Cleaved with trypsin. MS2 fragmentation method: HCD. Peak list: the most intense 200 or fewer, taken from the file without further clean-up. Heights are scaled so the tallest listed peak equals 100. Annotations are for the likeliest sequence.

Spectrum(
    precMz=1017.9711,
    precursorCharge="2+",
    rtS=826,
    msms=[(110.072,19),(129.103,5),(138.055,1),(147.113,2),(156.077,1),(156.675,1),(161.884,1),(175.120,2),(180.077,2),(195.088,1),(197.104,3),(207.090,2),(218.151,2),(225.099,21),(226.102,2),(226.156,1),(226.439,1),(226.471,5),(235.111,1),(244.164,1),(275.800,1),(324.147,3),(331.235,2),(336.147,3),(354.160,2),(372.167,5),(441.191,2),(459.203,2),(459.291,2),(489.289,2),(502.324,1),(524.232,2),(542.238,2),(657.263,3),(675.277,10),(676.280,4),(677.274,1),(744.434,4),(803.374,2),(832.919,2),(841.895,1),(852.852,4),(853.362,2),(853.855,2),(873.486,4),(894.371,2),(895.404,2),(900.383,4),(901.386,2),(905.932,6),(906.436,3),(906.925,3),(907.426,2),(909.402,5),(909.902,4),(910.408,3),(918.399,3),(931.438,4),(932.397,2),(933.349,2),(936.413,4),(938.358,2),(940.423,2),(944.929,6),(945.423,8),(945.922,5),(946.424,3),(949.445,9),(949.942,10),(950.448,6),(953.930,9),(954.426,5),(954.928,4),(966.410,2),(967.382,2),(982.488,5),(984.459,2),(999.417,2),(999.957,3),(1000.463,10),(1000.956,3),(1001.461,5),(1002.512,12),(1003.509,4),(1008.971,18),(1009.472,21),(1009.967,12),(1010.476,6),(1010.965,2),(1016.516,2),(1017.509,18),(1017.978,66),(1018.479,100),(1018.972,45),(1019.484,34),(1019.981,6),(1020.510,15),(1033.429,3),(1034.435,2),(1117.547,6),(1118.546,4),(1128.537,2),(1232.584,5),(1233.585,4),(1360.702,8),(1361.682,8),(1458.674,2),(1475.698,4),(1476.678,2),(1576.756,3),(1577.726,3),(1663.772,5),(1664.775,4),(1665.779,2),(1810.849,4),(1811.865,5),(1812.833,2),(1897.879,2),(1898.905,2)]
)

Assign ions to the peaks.
y1 at 147.113; y2 at 218.151; y3 at 331.235; y4 at 459.291; y6 at 744.434; y7 at 873.486; y8 at 1002.512; y9 at 1117.547; y10 at 1232.584; y12 at 1475.698; y13 at 1576.756; y14 at 1663.772; y15 at 1810.849; y15++ at 905.932; y16 at 1897.879; y16++ at 949.445; b2 at 225.099; b3 at 372.167; b4 at 459.203; b6 at 675.277; b7 at 803.374; b8 at 918.399; b9 at 1033.429; b14++ at 852.852; b15++ at 909.402; b16++ at 944.929; y1-H2O at 129.103; y12-NH3 at 1458.674; y16-H2O++ at 940.423; b2-H2O at 207.090; b3-H2O at 354.160; b4-H2O at 441.191; b5-H2O at 542.238; b6-H2O at 657.263; b8-H2O at 900.383; b16-NH3++ at 936.413; a2 at 197.104; precursor-H2O++ at 1008.971; precursor++ at 1017.978; SF internal at 235.111; imm. H at 110.072; b2 13C at 226.102; b6 13C at 676.280; b8-H2O 13C at 901.386; y15++ 13C at 906.436; b15++ 13C at 909.902; b15++ 13C2 at 910.408; b16++ 13C at 945.423; b16++ 13C2 at 945.922; b16++ 13C3 at 946.424; y16++ 13C at 949.942; y16++ 13C2 at 950.448; y8 13C at 1003.509; precursor-H2O++ 13C at 1009.472; precursor-H2O++ 13C2 at 1009.967; precursor-H2O++ 13C3 at 1010.476; precursor++ 13C at 1018.479; precursor++ 13C2 at 1018.972; b9 13C at 1034.435; y9 13C at 1118.546; y10 13C at 1233.585; y14 13C at 1664.775; y14 13C2 at 1665.779; y15 13C at 1811.865

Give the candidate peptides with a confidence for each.
HSFSTDKDDEEREQLAK, 99%